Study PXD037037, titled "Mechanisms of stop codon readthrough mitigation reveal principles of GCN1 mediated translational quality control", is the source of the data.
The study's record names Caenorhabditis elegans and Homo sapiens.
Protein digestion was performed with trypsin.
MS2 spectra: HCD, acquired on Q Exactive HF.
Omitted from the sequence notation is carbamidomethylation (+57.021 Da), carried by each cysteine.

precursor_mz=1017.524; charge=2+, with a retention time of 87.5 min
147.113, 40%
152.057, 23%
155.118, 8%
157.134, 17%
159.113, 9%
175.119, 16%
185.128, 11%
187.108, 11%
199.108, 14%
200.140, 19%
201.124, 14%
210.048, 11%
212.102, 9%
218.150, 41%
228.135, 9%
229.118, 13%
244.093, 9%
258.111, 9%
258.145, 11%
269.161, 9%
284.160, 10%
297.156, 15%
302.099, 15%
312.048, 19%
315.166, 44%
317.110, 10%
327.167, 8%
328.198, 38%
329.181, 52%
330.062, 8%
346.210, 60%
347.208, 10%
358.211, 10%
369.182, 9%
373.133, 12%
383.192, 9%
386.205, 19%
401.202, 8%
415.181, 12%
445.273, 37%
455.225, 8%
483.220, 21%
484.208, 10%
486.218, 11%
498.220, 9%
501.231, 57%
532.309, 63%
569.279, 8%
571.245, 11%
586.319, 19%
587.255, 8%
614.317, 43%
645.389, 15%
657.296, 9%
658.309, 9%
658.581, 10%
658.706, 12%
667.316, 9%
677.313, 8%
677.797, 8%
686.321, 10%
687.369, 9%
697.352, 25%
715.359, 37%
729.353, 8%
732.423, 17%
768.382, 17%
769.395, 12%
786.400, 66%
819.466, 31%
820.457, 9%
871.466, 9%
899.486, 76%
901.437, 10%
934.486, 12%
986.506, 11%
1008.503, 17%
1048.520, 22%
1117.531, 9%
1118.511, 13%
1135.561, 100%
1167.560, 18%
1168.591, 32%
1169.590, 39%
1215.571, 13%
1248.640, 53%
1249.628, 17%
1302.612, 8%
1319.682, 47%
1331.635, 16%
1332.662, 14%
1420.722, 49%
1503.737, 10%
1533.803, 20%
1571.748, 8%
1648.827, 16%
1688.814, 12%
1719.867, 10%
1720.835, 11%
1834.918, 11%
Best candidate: KADADLTAISNDSSLSVQAK
ID confidence: confident, 99%
Alternatives: nothing close
Modified residues: none
Explained intensity: 74%
Bond coverage: 18 of 19
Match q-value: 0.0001
Species: Caenorhabditis elegans
Precursor neutral mass: 2033.033 Da
Peaks accounted for:
y11	1135.561
b9	899.486
b8	786.400
y5	532.309
y3	346.210
b5	501.231
y12	1248.640
y3-NH3	329.181
y14	1420.722
y13	1319.682
b3	315.166
b6	614.317
y2	218.150
y1	147.113
y3-H2O	328.198
b7	715.359
y4	445.273
y8	819.466
b7-H2O	697.352
y10	1048.520
b5-H2O	483.220
y15	1533.803
b2	200.140
b4	386.205
a6	586.319
p-H2O++	1008.503
int(AI-CO)	157.134
b8-H2O	768.382
y7	732.423
y16	1648.827
b3-H2O	297.156
int(DAD)	302.099
y6	645.389
y2-NH3	201.124
int(DL)	229.118
b12	1215.571
y11-NH3	1118.511
b17	1688.814
y9	934.486
int(DADL)	415.181
int(ADAD)	373.133
b10	986.506
y18	1834.918
int(SV)	187.108
int(AI)	185.128
b14-H2O++	686.321
y17	1719.867
int(SND)	317.110
b5-NH3	484.208
a4	358.211
int(VQ)	228.135
int(SV-CO)	159.113
y11-H2O	1117.531
b4-NH3	369.182
a7	687.369
b16-H2O	1571.748
int(ADLT)	401.202
b13	1302.612